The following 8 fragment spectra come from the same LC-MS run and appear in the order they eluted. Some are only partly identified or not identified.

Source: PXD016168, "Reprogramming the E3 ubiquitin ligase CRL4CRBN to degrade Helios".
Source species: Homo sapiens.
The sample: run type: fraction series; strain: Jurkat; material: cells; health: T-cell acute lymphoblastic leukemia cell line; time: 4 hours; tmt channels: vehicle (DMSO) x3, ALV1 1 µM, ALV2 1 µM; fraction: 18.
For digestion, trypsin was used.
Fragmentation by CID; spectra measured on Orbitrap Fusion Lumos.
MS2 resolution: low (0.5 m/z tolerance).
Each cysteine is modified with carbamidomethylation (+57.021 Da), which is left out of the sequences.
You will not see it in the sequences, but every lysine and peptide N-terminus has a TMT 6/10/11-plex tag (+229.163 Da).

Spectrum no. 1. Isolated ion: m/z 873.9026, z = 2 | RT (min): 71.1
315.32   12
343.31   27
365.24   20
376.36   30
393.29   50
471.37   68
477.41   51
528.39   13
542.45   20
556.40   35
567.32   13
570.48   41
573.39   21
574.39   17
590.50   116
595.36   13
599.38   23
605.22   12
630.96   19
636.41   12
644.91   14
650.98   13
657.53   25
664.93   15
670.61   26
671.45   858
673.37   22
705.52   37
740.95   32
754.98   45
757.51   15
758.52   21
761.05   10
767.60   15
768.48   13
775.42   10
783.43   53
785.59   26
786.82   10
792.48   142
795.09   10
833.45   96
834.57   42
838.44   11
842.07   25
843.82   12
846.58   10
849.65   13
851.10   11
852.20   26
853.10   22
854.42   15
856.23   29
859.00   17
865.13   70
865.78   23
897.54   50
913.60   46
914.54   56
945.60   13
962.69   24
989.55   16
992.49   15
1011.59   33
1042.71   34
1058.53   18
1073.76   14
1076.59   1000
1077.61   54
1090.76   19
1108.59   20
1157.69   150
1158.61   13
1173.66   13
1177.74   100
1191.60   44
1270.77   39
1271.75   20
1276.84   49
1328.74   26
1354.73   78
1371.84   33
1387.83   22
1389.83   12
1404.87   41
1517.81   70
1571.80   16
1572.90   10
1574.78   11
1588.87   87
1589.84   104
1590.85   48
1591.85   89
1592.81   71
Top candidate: YYDSRPGGYGYGY [almost certain]
Intensity explained: 51% | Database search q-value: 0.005 | From protein: RNA-binding protein 3 (RBM3, P98179)
Ions assigned: 1076.59 = y10 | 671.45 = b3 | 833.45 = y8 | 1354.73 = y12 | 865.13 = precursor-H2O 2+ | 914.54 = b5 | 1077.61 = y10 iso1 | 393.29 = b1 | 897.54 = b5-NH3 | 1191.60 = y11 | 834.57 = y8 iso1 | 1270.77 = b9-H2O | 556.40 = b2 | 1011.59 = b6 | 1328.74 = b10-NH3 | 758.52 = b4 | 365.24 = a1

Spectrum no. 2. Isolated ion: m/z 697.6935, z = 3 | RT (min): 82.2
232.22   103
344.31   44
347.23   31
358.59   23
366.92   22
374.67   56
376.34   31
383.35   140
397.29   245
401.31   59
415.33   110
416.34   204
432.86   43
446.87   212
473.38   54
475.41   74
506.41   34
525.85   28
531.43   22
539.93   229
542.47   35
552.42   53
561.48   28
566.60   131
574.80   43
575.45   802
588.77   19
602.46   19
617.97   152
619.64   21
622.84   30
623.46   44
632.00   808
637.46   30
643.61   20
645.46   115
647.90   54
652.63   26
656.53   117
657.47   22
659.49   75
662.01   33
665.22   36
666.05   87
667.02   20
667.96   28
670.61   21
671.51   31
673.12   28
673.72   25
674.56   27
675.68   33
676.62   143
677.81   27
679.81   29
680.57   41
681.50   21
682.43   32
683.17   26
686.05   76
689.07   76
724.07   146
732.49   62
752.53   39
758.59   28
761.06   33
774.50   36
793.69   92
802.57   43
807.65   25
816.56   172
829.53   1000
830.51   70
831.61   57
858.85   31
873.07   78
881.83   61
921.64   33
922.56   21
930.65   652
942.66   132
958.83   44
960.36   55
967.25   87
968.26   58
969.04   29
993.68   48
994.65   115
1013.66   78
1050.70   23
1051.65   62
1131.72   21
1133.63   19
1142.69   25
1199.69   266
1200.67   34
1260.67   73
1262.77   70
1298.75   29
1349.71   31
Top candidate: KEDGGWWEGQIN[+0.9840]GR [almost certain]
Intensity explained: 21% | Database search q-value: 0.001 | From protein: SH3 domain-containing kinase-binding protein 1 (SH3KBP1, Q96B97)
Ions assigned: 930.65 = b12 2+ | 416.34 = b3 2+ | 816.56 = b10 2+ | 724.07 = b8 2+ | 566.60 = b6 2+ | 645.46 = y6 | 232.22 = y2 | 873.07 = b11 2+ | 659.49 = b7 2+ | 1260.67 = y11 | 960.36 = y8 | 774.50 = y7 | 347.23 = y3 | 1131.72 = b6

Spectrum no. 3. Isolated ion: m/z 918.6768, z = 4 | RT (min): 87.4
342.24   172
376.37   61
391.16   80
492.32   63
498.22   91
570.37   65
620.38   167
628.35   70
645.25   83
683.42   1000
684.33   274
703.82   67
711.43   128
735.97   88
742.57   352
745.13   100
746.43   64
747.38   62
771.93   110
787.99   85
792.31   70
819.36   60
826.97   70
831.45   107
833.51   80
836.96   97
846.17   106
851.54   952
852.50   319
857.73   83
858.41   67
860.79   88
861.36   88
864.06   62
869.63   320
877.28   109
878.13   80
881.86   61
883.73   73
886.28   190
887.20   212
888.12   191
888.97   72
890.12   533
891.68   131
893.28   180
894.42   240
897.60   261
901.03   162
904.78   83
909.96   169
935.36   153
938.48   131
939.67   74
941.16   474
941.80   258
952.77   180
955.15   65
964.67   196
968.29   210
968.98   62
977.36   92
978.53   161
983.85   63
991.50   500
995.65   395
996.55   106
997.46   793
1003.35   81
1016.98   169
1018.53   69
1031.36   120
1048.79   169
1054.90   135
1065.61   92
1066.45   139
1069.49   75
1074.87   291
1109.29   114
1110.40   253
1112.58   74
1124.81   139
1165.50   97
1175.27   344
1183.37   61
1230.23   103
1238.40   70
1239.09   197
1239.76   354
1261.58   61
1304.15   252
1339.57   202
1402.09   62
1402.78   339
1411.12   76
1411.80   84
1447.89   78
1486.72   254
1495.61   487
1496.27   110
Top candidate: unassigned

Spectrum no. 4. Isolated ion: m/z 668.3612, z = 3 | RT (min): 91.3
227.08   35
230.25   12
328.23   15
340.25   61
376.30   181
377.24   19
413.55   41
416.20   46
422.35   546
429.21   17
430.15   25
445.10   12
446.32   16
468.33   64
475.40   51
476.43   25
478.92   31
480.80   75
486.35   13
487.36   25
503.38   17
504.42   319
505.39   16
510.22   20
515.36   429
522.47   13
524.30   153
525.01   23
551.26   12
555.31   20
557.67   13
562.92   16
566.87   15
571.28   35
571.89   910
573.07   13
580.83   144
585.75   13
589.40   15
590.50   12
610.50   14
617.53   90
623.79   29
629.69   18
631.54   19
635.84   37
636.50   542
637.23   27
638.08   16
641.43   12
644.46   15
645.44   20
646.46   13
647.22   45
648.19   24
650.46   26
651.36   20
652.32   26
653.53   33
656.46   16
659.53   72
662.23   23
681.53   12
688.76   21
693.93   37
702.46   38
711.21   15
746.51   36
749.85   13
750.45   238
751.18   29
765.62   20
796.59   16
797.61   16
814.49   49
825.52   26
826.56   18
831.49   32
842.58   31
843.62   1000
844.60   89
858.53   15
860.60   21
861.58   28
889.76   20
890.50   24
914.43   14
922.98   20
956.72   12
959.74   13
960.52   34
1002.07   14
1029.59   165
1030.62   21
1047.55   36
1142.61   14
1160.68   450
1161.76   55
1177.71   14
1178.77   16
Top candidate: N[+0.9840]TNAAEESLPEIQK [more likely than not]; alternatively NTN[+0.9840]AAEESLPEIQK [less likely]
The doubt is over which residue is modified.
From protein: Structural maintenance of chromosomes protein 4 (SMC4, Q9NTJ3)
Ions assigned under the best match: 843.62 = y5 | 571.89 = b9-H2O 2+ | 422.35 = y5 2+ | 1160.68 = b9 | 515.36 = b8-H2O 2+ | 504.42 = y2 | 750.45 = b12 2+ | 376.30 = y1 | 1029.59 = b8-H2O | 524.30 = b8 2+ | 580.83 = b9 2+ | 617.53 = y3 | 844.60 = y5 iso1 | 480.80 = b7 2+ | 1161.76 = b9 iso1 | 702.46 = b5 | 693.93 = b11 2+ | 1047.55 = b8 | 746.51 = y4 | 960.52 = b7 | 831.49 = b6 | 478.92 = y6 2+ | 487.36 = y2-NH3 | 1030.62 = b8-H2O iso1 | 377.24 = y1 iso1 | 505.39 = y2 iso1

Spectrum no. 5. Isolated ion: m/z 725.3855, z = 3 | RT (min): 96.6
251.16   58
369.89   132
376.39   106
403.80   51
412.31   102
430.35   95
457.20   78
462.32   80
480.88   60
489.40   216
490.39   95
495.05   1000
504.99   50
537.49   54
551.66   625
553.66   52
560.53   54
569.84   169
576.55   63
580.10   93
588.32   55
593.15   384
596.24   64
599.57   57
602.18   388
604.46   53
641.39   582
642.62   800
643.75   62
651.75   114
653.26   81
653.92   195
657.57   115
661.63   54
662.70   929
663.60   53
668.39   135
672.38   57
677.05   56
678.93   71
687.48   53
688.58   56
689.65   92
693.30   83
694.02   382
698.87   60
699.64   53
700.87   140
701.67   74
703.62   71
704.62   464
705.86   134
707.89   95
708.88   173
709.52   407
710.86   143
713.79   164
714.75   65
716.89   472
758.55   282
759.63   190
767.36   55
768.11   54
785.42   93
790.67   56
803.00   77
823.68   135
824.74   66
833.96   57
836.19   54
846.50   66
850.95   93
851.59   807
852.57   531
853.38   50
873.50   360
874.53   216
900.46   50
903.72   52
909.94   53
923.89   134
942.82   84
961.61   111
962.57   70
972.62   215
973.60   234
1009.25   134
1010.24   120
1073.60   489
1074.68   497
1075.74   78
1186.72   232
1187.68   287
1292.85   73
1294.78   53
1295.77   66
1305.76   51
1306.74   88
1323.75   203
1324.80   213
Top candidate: EAPNPIHLTVDTSLQN[-17.0265]GR [about even]; alternatively EAPNPIHLTVDTSLQ[-17.0265]NGR [less likely]
The doubt is over which residue is modified.
Ions assigned under the best match: 495.05 = b7 2+ | 662.70 = y12 2+ | 851.59 = b6 | 642.62 = b10-H2O 2+ | 551.66 = b8 2+ | 641.39 = b4 | 852.57 = b6 iso1 | 1073.60 = y10 | 602.18 = b9 2+ | 873.50 = y8 | 758.55 = y7 | 1186.72 = y11 | 874.53 = y8 iso1 | 1323.75 = y12 | 708.88 = b11 2+ | 923.89 = b15 2+ | 657.57 = y6 | 651.75 = b10 2+ | 412.31 = b2-H2O | 430.35 = b2 | 1306.74 = y12-NH3 | 803.00 = b13 2+ | 537.49 = y10 2+ | 1305.76 = y12-H2O

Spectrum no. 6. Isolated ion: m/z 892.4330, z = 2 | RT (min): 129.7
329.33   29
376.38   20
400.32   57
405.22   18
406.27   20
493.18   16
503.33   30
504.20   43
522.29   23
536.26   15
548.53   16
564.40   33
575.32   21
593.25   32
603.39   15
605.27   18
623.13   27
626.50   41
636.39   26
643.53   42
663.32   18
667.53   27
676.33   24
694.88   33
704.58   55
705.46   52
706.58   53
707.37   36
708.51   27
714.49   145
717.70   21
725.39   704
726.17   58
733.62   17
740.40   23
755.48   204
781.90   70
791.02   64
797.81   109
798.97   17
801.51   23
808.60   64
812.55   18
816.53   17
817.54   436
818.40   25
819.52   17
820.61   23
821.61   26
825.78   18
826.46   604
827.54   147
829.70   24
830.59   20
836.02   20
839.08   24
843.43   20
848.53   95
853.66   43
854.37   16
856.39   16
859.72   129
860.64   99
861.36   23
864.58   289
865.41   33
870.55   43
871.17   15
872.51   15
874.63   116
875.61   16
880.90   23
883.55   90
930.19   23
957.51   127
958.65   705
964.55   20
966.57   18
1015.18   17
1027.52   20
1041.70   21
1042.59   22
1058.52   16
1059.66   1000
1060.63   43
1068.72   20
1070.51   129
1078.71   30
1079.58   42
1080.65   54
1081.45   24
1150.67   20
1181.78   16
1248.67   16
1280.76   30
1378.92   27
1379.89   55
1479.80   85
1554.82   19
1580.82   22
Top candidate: AENGLLMTPCYTAN [highly likely]
Intensity explained: 51% | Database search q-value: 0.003
Ions assigned: 1059.66 = b8 | 958.65 = b7 | 725.39 = y6 | 826.46 = y7 | 827.54 = b6 | 714.49 = b5 | 1070.51 = y9 | 957.51 = y8 | 883.55 = precursor-H2O 2+ | 1479.80 = b11 | 1060.63 = b8 iso1 | 1580.82 = b12 | 1042.59 = b8-NH3 | 1041.70 = b8-H2O

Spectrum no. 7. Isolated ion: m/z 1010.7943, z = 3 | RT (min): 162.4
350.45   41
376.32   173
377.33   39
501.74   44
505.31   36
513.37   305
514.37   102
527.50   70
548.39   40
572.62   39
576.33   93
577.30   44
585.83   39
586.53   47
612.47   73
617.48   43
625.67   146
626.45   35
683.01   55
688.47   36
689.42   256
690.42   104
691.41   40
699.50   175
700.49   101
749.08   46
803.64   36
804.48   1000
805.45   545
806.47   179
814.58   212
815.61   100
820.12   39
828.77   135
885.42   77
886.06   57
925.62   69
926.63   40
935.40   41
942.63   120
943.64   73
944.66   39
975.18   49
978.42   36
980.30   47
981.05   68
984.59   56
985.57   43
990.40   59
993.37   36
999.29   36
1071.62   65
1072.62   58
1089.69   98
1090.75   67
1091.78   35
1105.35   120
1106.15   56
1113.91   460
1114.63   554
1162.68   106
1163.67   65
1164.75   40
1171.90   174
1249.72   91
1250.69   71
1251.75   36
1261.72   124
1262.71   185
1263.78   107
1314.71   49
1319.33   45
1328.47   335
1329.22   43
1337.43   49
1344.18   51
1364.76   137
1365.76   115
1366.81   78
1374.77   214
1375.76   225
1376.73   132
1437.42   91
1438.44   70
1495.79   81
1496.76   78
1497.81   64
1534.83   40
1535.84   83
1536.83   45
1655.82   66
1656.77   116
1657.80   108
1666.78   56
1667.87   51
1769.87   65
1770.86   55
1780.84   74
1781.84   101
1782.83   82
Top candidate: DCAIDPTCVLCMDCFQ[+0.9840]DSVHK [highly likely]
Intensity explained: 59% | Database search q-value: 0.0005 | From protein: E3 ubiquitin-protein ligase UBR1 (UBR1, Q8IWV7)
Ions assigned: 804.48 = b5 | 805.45 = b5 iso1 | 1113.91 = y16 2+ | 1328.47 = b20 2+ | 513.37 = y2 | 689.42 = b4 | 1375.76 = b10 iso1 | 1374.77 = b10 | 814.58 = y5 | 699.50 = y4 | 1171.90 = y17 2+ | 376.32 = y1 | 828.77 = y11 2+ | 1261.72 = b9 | 1656.77 = y11 | 1365.76 = y9 | 1657.80 = y11 iso1 | 1162.68 = b8 | 690.42 = b4 iso1 | 514.37 = y2 iso1 | 700.49 = y4 iso1 | 1781.84 = b13 iso1 | 815.61 = y5 iso1 | 576.33 = b3 | 1366.81 = y9 iso1 | 885.42 = y12 2+ | 1780.84 = b13 | 612.47 = y3 | 925.62 = y6-H2O | 1163.67 = b8 iso1 | 1769.87 = y12 | 984.59 = b7-H2O | 1770.86 = y12 iso1 | 749.08 = y10 2+ | 577.30 = b3 iso1 | 985.57 = b7-H2O iso1 | 350.45 = y4 2+ | 1534.83 = b11 | 548.39 = a3 | 926.63 = y6-H2O iso1 | 377.33 = y1 iso1 | 505.31 = b2

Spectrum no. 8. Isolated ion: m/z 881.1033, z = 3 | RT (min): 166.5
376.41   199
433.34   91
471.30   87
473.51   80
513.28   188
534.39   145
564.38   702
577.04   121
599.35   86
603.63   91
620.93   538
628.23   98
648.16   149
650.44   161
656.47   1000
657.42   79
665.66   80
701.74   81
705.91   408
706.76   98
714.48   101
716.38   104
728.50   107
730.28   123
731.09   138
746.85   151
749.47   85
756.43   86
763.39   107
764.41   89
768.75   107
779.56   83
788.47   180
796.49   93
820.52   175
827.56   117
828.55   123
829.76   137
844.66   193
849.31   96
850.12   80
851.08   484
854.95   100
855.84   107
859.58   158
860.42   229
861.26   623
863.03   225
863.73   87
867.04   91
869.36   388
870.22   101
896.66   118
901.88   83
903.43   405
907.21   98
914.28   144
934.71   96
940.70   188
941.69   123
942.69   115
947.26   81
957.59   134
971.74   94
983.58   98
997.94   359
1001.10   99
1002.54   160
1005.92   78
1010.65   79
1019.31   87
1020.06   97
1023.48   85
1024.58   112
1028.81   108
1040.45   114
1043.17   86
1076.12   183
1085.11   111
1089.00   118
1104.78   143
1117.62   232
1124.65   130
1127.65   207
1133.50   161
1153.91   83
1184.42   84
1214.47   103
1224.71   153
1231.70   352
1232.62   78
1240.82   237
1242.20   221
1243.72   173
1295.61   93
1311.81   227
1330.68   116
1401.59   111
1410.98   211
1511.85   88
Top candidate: AGLQEGDQVLAVNDVDFQDIEH [almost certain]
Intensity explained: 43% | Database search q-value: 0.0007 | From protein: PDZ domain-containing protein 11 (PDZD11, Q5EBL8)
Ions assigned: 656.47 = b11 2+ | 564.38 = b9 2+ | 861.26 = b15-H2O 2+ | 620.93 = b10 2+ | 705.91 = b12 2+ | 903.43 = y7 | 1231.70 = y10 | 1240.82 = b10 | 1117.62 = y9 | 1311.81 = b11 | 1410.98 = b12 | 1127.65 = b9 | 513.28 = y4 | 788.47 = y6 | 820.52 = b14 2+ | 1243.72 = b21 2+ | 1002.54 = y8 | 957.59 = y17 2+ | 1330.68 = y11 | 1401.59 = y12 | 728.50 = b5 | 1001.10 = b17 2+ | 471.30 = b3 | 599.35 = b4 | 701.74 = y12 2+ | 1010.65 = b8-H2O | 1232.62 = y10 iso1